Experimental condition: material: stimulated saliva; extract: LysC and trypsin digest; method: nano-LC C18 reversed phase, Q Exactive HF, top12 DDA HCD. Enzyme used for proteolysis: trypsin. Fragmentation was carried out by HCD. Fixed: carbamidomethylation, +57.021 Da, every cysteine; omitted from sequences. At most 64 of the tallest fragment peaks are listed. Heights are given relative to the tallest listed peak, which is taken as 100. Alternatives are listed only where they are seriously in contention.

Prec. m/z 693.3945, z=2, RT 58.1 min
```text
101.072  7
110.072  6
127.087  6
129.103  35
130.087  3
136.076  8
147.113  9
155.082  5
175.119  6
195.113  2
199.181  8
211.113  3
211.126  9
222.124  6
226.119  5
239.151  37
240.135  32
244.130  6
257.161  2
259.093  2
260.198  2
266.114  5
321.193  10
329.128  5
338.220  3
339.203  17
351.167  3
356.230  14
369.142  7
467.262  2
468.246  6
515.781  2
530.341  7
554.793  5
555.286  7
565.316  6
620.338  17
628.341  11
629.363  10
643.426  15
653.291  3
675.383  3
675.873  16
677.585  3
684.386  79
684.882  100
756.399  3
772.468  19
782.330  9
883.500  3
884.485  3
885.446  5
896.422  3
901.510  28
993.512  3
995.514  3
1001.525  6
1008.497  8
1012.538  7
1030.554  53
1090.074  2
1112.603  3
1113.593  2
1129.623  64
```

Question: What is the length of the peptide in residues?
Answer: 11 residues long.

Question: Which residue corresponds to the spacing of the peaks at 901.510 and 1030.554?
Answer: A difference of 129.044 is observed; it matches glutamate (E), residue mass 129.043.

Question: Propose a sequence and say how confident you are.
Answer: QKVEEELNRLK [0.99]

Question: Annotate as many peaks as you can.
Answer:
mz,ion
101.072,a1+
129.103,y1-H2O+
130.087,y1-NH3+
147.113,y1+
239.151,b2-H2O+
240.135,b2-NH3+
257.161,b2+
259.093,int. EE
260.198,y2+
338.220,b3-H2O+
339.203,b3-NH3+
356.230,b3+
467.262,b4-H2O+
468.246,b4-NH3+
515.781,y8++
530.341,y4+
554.793,b9-H2O++
555.286,b9-NH3++
565.316,y9++
620.338,b10++
629.363,y10++
643.426,y5+
684.386,parent-H2O++
684.882,parent-NH3++
772.468,y6+
883.500,y7-H2O+
884.485,y7-NH3+
901.510,y7+
1012.538,y8-H2O+
1030.554,y8+
1112.603,y9-NH3+
1129.623,y9+

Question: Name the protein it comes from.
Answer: Desmoplakin (DSP, P15924), residues 1571 to 1581.